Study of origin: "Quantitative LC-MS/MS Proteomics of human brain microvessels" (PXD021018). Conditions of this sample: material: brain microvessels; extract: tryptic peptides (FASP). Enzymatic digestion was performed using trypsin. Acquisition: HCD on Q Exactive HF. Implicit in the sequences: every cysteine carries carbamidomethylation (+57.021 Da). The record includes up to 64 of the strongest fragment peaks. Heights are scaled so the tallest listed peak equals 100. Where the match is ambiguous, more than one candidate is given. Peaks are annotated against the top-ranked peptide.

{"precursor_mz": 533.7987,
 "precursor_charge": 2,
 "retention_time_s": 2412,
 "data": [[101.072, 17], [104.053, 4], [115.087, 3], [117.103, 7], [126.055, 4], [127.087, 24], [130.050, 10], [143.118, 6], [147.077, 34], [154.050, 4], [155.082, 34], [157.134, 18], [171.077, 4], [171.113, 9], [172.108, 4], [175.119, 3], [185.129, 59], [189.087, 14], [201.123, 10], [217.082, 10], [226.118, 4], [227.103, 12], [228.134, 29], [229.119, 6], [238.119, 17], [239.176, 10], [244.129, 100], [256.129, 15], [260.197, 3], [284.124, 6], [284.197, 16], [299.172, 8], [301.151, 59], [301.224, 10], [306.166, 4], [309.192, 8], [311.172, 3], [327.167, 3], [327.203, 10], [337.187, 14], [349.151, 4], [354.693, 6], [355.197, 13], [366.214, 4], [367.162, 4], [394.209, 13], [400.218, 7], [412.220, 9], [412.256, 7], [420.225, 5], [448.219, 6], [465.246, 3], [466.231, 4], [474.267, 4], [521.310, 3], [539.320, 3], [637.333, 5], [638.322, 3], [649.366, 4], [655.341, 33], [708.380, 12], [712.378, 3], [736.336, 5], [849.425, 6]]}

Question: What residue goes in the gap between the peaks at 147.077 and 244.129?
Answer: Delta = 97.052; match: proline (P) (residue mass 97.053).

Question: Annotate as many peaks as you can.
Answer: y1 +Q 147.077, y2 +P 244.129, y3 +G 301.151, y4 +V 400.218, y7 +PGT 655.341, b2 +IA 185.129, b3 +V 284.197, b4 +Q 412.256, y1-NH3 130.050, y2-H2O 226.118, y2-NH3 227.103, y3-NH3 284.124, y7-H2O 637.333, b7-H2O 649.366, a2 157.134, internal PG-CO 127.087, internal AV-CO 143.118, internal PG 155.082, internal AV 171.113, internal TV 201.123, internal VQ 228.134, internal PGT-H2O 238.119, internal PGT 256.129, internal AVQ 299.172, internal PGTV 355.197, internal PGTVG 412.220, imm Q 101.072

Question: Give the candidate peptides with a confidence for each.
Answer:
  IAVQPGTVGPQ - 99%

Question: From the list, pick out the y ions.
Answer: y1, y2, y3, y4 and y7.

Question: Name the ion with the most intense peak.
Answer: What appears at m/z 244.129 is y2, namely the last 2 residues (PQ), charge 1+.

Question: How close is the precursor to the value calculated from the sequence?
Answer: The calculated m/z is 533.7982, so the error is +0.9 ppm.

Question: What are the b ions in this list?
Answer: b2, b3 and b4.